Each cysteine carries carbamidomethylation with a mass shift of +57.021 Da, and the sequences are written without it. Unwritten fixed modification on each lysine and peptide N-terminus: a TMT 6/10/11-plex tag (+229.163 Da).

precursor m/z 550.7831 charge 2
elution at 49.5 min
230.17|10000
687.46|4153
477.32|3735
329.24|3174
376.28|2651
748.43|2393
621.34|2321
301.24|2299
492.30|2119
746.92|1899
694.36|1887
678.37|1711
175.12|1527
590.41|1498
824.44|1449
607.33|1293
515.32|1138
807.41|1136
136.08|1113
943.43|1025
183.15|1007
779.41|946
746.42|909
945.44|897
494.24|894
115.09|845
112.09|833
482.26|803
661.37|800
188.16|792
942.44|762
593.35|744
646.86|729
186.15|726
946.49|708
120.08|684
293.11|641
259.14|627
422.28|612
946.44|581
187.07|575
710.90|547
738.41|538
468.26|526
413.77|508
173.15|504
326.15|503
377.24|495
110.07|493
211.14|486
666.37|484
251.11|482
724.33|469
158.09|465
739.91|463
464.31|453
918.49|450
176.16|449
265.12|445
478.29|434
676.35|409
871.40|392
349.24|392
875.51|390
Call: FTESMTR
ID confidence: probable, 90%
Also possible: none
Mods: only the fixed ones; Chemical formula: C44[13C]4H78N11[15N]O15S; Calculated monoisotopic mass: 1099.5535 Da; Precursor mass error: -1.7 ppm; Matched intensity: 28%; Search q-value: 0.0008; Organism: Mus musculus
Labelled peaks:
ion	m/z
imm. R-NH3	112.09
imm. F	120.08
y1-NH3	158.09
y1	175.12
whole tag	230.17
y2-NH3	259.14
a1	349.24
b1	377.24
b2	478.29
y4	494.24
b3	607.33
a4	666.37
b4-H2O	676.35
b4	694.36
y6	724.33

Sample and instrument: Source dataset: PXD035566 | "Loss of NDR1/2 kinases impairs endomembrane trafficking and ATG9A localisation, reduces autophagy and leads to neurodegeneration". The sample material stems from Mus musculus. The sample: strain: C57BL/6J background; material: hippocampus; time: postnatal day 20; extract: total proteome (phospho-enrichment flow-through), high-pH reversed-phase fraction; tmt mix: 5 control and 5 Ndr1/2 double knockout hippocampi; fraction: high-pH fraction 4. The protease here was trypsin. Acquired on Orbitrap Eclipse with HCD.